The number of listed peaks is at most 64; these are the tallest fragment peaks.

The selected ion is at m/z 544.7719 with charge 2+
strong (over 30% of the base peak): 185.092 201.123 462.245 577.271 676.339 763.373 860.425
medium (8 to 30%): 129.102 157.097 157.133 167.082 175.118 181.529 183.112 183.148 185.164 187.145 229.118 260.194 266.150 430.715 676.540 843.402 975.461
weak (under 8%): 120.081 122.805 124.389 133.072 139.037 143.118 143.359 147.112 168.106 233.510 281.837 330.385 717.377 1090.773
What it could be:
#1 IDPSVN(deam)WTR, 99%
Mods: deamidation on N6
Formula: C48H73N13O16
Monoisotopic mass: 1087.5298 Da
Precursor error: -0.5 ppm
Share of listed intensity explained: 70%
Cleavages seen: 6 of 8
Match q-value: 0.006
Protein match: Methanol dehydrogenase large subunit (MxaF1) (mxaF, D5MI78)
Protein positions: 374-382
Marked peaks: 157.097 = int(PS-CO); 167.082 = int(PS-H2O); 175.118 = y1; 185.092 = int(PS); 201.123 = a2; 229.118 = b2; 430.715 = y7^2+; 462.245 = y3; 577.271 = y4; 676.339 = y5; 763.373 = y6; 843.402 = y7-NH3; 860.425 = y7

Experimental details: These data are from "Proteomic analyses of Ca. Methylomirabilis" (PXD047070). The sample material stems from Methylomirabilis (SeqCode). Biomass ground in liquid nitrogen, lysed with protease inhibitors, sonicated; proteins reduced, alkylated, trypsin digested, C18 desalted; nanoLC C18 80 min gradient, Orbitrap data-dependent acquisition, m/z 350-1200. Proteins were digested with trypsin. Acquired with HCD fragmentation.